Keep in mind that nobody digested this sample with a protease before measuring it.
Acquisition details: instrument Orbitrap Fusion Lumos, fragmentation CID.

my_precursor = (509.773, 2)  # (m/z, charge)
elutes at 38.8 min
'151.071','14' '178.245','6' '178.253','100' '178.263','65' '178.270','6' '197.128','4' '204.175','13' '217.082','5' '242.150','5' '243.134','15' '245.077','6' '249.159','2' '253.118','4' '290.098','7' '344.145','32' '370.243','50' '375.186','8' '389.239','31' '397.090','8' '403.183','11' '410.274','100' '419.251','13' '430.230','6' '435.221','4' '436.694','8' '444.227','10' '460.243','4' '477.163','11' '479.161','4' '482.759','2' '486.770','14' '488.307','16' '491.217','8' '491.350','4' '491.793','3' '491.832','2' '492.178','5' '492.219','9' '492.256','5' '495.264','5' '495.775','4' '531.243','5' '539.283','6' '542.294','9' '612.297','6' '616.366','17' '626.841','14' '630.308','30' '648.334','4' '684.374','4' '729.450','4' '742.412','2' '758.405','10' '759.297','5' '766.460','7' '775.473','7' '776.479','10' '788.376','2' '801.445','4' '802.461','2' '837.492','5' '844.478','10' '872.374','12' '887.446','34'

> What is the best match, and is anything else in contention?
SSDIQVKEL (confidence 0.99)

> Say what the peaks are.
243.134 y2-H2O, 290.098 b3, 375.186 a4, 389.239 y3, 403.183 b4, 435.221 b8-H2O(2+), 444.227 b8(2+), 488.307 y4, 531.243 b5, 612.297 b6-H2O, 616.366 y5, 630.308 b6, 729.450 y6, 758.405 b7, 844.478 y7, 887.446 b8

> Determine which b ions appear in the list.
b3, b4, b5, b6, b7 and b8.